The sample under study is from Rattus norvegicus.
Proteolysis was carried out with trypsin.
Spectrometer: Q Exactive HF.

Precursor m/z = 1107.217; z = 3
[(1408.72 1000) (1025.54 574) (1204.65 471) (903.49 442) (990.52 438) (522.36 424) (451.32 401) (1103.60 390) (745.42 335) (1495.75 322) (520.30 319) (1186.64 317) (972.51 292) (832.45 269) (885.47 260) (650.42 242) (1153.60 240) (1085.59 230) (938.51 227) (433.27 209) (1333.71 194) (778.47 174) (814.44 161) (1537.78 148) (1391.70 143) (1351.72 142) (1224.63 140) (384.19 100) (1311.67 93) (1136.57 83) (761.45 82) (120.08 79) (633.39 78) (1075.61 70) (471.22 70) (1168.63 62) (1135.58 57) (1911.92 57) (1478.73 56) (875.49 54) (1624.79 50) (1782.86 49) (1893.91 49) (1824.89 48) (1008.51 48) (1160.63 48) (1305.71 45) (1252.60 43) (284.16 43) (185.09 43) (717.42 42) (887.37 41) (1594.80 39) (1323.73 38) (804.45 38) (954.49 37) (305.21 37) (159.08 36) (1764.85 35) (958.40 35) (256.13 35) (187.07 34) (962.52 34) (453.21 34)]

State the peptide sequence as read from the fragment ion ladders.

The neutral mass is 3318.629 Da for the 3+ precursor at m/z 1107.217.

y ladder as read from the C-terminus, with water plus a proton (19.018) as the base:
y1 451.32: +432.30 = K(+304.21)
y2 522.36: +71.04 = A
y3 650.42: +128.06 = Q
y4 778.47: +128.05 = Q
y5 938.51: +160.04 = C(+57.02)
y6 1025.54: +87.03 = S
y7 1153.60: +128.06 = Q
y8 1224.63: +71.03 = A
y9 1311.67: +87.04 = S
y11 1495.75: +184.08 = a mass that would fit P + S
y12 1624.79: +129.04 = E
y14 1782.86: +158.07 = a mass that would fit A + S, or G + T
Remainder from the last y ion to MH+: 1536.78 = a stretch that the mass alone does not identify

For the b series, read from the N-terminus and start from a proton (1.007):
b1 433.27: +432.26 = Q with the terminal +304.21
b2 520.30: +87.03 = S
b4 745.42: +225.12 = a mass that would fit P + Q
b5 832.45: +87.03 = S
b6 903.49: +71.04 = A
b7 990.52: +87.03 = S
b8 1103.60: +113.08 = L/I
b9 1204.65: +101.05 = T
b10 1351.72: +147.07 = F
b? 1537.78: +186.06 = a mass that would fit W, or A + D, or E + G
b? 1594.80: +57.02 = G
b? 1824.89: +230.09 = a mass that would fit E + T, or M + V
b? 1911.92: +87.03 = S

Across the two ladders, b 1594.80 to the complement of y 1624.79: 101.05 = T
Across the two ladders, b 1911.92 to the complement of y 1311.67: 97.05 = P

These steps get as far as [TMTpro]-QS<225.12>SASLTF<186.06>GTESPSAQSC[Carbamidomethyl]QQAK[TMTpro], leaving the gaps open. Read L as L or I.

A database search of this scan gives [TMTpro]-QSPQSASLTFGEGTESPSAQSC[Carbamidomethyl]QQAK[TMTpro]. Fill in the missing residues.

225.12 = PQ (calculated 225.111)
186.06 = GE (calculated 186.064)
The whole peptide comes to 3318.628 Da, against 3318.629 measured.

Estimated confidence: 0.99
Matched peaks:
* 1025.54 = y_6
* 1204.65 = b_9
* 903.49 = b_6
* 990.52 = b_7
* 522.36 = y_2
* 451.32 = y_1
* 1103.60 = b_8
* 745.42 = b_4
* 1495.75 = y_11
* 520.30 = b_2
* 1186.64 = b_9-18
* 972.51 = b_7-18
* 832.45 = b_5
* 885.47 = b_6-18
* 650.42 = y_3
* 1153.60 = y_7
* 1085.59 = b_8-18
* 938.51 = y_5
* 433.27 = b_1
* 1333.71 = b_10-18
* 778.47 = y_4
* 814.44 = b_5-18
* 1537.78 = b_12
* 1351.72 = b_10
* 1224.63 = y_8
* 384.19 = int(PQSA)
* 1311.67 = y_9
* 1136.57 = y_7-17
* 761.45 = y_4-17
* 120.08 = imm(F)
* 633.39 = y_3-17
* 1075.61 = a_8
* 471.22 = int(PQSAS)
* 1135.58 = y_7-18
* 1911.92 = b_16
* 1478.73 = y_11-17
* 875.49 = a_6
* 1624.79 = y_12
* 1782.86 = y_14
* 1893.91 = b_16-18
* 1824.89 = b_15
* 1008.51 = y_6-17
* 185.09 = int(SP)
* 717.42 = a_4
* 1594.80 = b_13
* 1323.73 = a_10
* 804.45 = a_5
* 305.21 = tag ion
* 159.08 = int(SA)
* 1764.85 = y_14-18
* 256.13 = int(PSA)
* 187.07 = int(GE)
* 962.52 = a_7